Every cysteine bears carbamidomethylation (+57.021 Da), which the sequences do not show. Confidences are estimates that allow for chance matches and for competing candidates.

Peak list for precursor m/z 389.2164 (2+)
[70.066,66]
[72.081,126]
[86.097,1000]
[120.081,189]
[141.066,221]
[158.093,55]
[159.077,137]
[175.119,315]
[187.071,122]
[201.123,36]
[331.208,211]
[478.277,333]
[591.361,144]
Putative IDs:
#1 ADLFGVR, 0.98
PTMs: none
Molecular formula: C35H56N10O10
Intensity explained: 89%
Order taken from the database: A1-D2, G5-V6
Ion assignments:
V immonium 72.081
L/I immonium 86.097
F immonium 120.081
y1-NH3 158.093
a2 159.077
y1 175.119
b2 187.071
y3 331.208
y4 478.277
y5 591.361

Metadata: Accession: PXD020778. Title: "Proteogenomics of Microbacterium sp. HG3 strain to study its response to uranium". The analysed material came from Microbacterium sp. enzyme=trypsin. Instrument: Q Exactive HF.